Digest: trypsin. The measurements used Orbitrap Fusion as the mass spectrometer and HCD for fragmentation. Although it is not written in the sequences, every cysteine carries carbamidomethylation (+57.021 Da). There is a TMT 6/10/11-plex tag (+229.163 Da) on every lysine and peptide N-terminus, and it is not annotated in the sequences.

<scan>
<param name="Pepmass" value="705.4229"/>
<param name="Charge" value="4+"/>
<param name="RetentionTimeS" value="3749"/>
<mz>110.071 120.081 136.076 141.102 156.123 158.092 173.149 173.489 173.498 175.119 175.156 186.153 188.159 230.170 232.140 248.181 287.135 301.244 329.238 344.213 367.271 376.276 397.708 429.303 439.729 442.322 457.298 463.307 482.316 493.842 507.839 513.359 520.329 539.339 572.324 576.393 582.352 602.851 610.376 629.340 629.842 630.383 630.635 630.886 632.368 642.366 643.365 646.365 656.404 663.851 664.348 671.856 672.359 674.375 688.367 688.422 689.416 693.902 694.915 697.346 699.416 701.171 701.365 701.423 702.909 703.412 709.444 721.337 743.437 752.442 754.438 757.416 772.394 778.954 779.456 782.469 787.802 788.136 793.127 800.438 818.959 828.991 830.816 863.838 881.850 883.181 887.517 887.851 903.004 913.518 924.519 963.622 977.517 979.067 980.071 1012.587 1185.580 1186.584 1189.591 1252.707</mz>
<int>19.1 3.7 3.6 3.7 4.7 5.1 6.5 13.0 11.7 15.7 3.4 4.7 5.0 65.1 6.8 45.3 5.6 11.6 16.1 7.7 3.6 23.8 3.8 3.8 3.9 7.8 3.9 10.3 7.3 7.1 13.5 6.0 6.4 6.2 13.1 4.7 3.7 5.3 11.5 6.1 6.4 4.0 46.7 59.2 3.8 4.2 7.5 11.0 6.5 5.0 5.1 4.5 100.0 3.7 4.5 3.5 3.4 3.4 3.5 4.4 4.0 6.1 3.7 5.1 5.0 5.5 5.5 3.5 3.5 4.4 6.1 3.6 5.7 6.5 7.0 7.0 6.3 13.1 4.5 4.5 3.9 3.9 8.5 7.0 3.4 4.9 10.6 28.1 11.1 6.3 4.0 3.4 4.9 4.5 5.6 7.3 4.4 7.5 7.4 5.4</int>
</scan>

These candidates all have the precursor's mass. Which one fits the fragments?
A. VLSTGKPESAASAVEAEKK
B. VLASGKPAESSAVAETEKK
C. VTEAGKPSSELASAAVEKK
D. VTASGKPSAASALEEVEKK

VLASGKPAESSAVAETEKK, choice B.

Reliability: 99%
Assigned peaks: 230.170 is tag ion | 376.276 is y1 | 329.238 is b1 | 507.839 is b6++ | 301.244 is a1 | 903.004 is y13++ | 830.816 is y18+++ | 442.322 is b2 | 482.316 is y4++ | 779.456 is b12++ iso1 | 778.954 is b12++ | 656.404 is b9++ | 701.171 is p-NH3++++ | 754.438 is y10++ | 513.359 is b3 | 701.423 is p-NH3++++ iso1 | 793.127 is y17+++ | 818.959 is y11++ | 582.352 is y6++ | 367.271 is y2++ | 743.437 is b11++ | 963.622 is y4